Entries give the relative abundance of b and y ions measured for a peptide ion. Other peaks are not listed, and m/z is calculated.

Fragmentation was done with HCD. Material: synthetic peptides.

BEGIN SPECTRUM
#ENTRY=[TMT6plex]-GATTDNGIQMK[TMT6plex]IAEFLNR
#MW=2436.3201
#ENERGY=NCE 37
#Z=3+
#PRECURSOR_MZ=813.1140
m/z,相対強度,帰属
120.081,250,imm. F
175.119,875,y1
287.192,250,b1
289.162,125,y2
358.229,375,b2
459.276,250,b3
549.314,625,y4
560.324,125,b4
610.372,125,y8++
675.351,1000,b5
678.357,125,y5
739.921,250,y10++
749.394,500,y6
788.432,500,b11++
824.974,125,y12++
844.974,375,b12++
846.415,750,b7
862.478,375,y7
880.492,250,b13++
881.995,625,y13++
945.014,500,b14++
959.500,250,b8
1018.548,125,b15++
1087.558,125,b9
1132.111,375,b17++
END SPECTRUM

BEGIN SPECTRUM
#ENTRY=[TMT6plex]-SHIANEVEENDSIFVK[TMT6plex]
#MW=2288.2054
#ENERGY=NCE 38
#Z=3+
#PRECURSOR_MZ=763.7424
m/z,相対強度,帰属
227.634,30,b2++
284.176,120,b3++
317.202,60,b1
319.695,170,b4++
376.276,690,y1
376.716,440,b5++
441.238,1000,b6++
454.261,560,b2
475.344,480,y2
490.772,180,b7++
555.293,150,b8++
567.345,300,b3
619.814,70,b9++
622.413,730,y3
638.382,220,b4
676.836,10,b10++
734.349,20,b11++
735.497,120,y4
752.425,130,b5
822.529,120,y5
881.468,210,b6
937.556,40,y6
980.536,90,b7
1051.599,30,y7
1109.579,60,b8
1180.641,20,y8
1238.621,20,b9
1309.684,10,y9
END SPECTRUM

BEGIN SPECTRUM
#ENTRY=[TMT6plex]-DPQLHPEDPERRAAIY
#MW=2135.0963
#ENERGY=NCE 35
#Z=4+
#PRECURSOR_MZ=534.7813
m/z,相対強度,帰属
182.081,40,y1
345.197,220,b1
375.224,100,y6++
410.729,80,b5++
439.558,10,y11+++
442.250,10,b2
485.244,20,y12+++
488.272,1000,y8++
523.777,20,b7++
545.786,40,y9++
570.308,220,b3
581.291,220,b8++
597.976,30,y15+++
610.307,10,y10++
658.833,420,y11++
683.393,250,b4
727.363,70,y12++
749.442,20,y6
783.905,30,y13++
820.451,50,b5
975.537,10,y8
END SPECTRUM

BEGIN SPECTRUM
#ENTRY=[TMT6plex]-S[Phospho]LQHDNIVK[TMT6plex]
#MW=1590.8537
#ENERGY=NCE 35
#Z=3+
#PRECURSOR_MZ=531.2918
m/z,相対強度,帰属
376.276,740,y1
388.189,170,b4++
397.169,60,b1
445.702,500,b5++
475.344,1000,y2
477.782,160,y6++
502.724,500,b6++
559.266,60,b7++
588.428,250,y3
638.311,240,b3
702.471,300,y4
817.498,180,y5
END SPECTRUM

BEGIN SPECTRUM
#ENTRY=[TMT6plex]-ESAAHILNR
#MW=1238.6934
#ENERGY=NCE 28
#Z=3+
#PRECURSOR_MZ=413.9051
m/z,相対強度,帰属
175.119,108,y1
289.162,92,y2
326.698,369,y5++
359.213,31,b1
362.217,31,y6++
363.193,708,b5++
402.246,723,y3
419.735,123,b6++
441.251,46,y8++
446.245,77,b2
476.277,15,b7++
515.330,831,y4
517.282,292,b3
588.319,1000,b4
652.389,108,y5
723.426,15,y6
725.378,108,b5
END SPECTRUM

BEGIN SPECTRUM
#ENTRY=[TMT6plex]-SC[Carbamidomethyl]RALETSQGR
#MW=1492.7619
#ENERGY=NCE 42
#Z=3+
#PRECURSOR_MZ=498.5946
m/z,相対強度,帰属
175.119,800,y1
232.140,180,y2
317.171,400,b3++
317.202,240,b1
352.689,120,b4++
360.199,150,y3
409.231,250,b5++
447.231,630,y4
473.753,520,b6++
477.233,350,b2
524.276,200,b7++
548.279,1000,y5
567.792,430,b8++
631.822,250,b9++
633.334,170,b3
660.332,410,b10++
677.321,890,y6
790.405,410,y7
861.442,600,y8
END SPECTRUM

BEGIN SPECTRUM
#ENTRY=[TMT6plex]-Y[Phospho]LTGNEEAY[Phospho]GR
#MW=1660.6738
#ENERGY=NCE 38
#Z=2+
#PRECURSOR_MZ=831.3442
m/z,相対強度,帰属
175.119,760,y1
232.140,360,y2
473.200,1000,b1
475.170,250,y3
546.207,700,y4
586.284,470,b2
675.250,260,y5
687.332,340,b3
744.353,170,b4
804.292,140,y6
858.396,430,b5
918.335,170,y7
975.357,340,y8
987.439,400,b6
1076.404,320,y9
1116.481,440,b7
1187.518,210,b8
1189.489,240,y10
END SPECTRUM

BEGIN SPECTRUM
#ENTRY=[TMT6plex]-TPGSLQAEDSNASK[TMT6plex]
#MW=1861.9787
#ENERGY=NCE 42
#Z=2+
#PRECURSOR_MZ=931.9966
m/z,相対強度,帰属
331.218,1000,b1
376.276,410,y1
428.271,10,b2
463.308,360,y2
485.292,100,b3
534.345,200,y3
572.324,220,b4
648.388,90,y4
685.408,90,b5
735.420,280,y5
813.467,100,b6
850.447,110,y6
884.504,30,b7
979.489,60,y7
1013.547,20,b8
1050.526,100,y8
1128.573,40,b9
1178.585,30,y9
1291.669,10,y10
1329.648,10,b11
1378.701,10,y11
1532.775,30,y13
END SPECTRUM

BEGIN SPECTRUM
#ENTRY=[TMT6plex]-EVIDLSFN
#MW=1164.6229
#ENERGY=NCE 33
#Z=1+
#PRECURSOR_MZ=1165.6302
m/z,相対強度,帰属
359.213,320,b1
458.281,460,b2
571.365,220,b3
686.392,1000,b4
799.476,280,b5
886.508,240,b6
1033.577,60,b7
END SPECTRUM

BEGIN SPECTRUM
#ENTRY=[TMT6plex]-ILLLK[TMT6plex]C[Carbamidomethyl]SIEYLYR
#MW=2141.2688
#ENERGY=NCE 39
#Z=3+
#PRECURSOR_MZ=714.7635
m/z,相対強度,帰属
175.119,680,y1
338.182,100,y2
343.254,580,b1
451.266,40,y3
456.338,410,b2
520.386,280,b5++
569.422,310,b3
600.401,180,b6++
614.330,340,y4
643.917,380,b7++
682.506,140,b4
700.459,300,b8++
730.892,170,y9++
743.372,90,y5
764.980,1000,b9++
787.434,230,y10++
843.976,270,y11++
846.512,540,b10++
856.456,70,y6
900.518,510,y12++
903.054,220,b11++
943.488,110,y7
984.586,130,b12++
1103.519,140,y8
1460.777,30,y9
END SPECTRUM

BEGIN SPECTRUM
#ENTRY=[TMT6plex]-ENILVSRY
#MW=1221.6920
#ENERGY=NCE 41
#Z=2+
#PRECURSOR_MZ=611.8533
m/z,相対強度,帰属
182.081,70,y1
338.182,50,y2
359.213,220,b1
425.214,70,y3
473.256,600,b2
521.316,150,b7++
524.283,60,y4
586.340,1000,b3
637.367,110,y5
699.424,800,b4
750.451,70,y6
798.492,230,b5
864.494,210,y7
885.524,120,b6
END SPECTRUM

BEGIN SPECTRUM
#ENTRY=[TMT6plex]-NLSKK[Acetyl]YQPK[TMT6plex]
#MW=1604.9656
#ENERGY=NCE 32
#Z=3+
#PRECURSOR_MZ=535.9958
m/z,相対強度,帰属
237.168,50,y2++
376.276,190,y1
421.768,50,b5++
473.328,1000,y2
503.300,50,b6++
567.329,40,b7++
601.387,100,y3
672.424,120,b4
764.450,90,y4
842.530,30,b5
934.556,30,y5
1005.593,20,b6
END SPECTRUM

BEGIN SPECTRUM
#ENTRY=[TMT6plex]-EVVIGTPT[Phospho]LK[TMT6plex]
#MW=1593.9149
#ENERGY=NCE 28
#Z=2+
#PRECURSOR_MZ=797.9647
m/z,相対強度,帰属
359.213,410,b1
376.276,1000,y1
458.281,600,b2
489.360,670,y2
557.350,780,b3
670.434,800,b4
727.455,380,b5
767.427,100,y4
828.503,820,b6
868.474,90,y5
925.496,120,y6
1038.580,80,y7
1219.654,80,b9
END SPECTRUM

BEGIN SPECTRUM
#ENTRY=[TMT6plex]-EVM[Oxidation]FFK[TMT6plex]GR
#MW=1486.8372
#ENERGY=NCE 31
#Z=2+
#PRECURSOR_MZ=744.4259
m/z,相対強度,帰属
175.119,280,y1
232.140,140,y2
359.213,1000,b1
442.271,40,y5++
458.281,660,b2
565.323,440,y7++
589.398,110,y3
605.317,150,b3
657.370,130,b7++
752.385,90,b4
883.535,270,y5
1030.571,220,y6
1129.639,270,y7
1313.733,200,b7
END SPECTRUM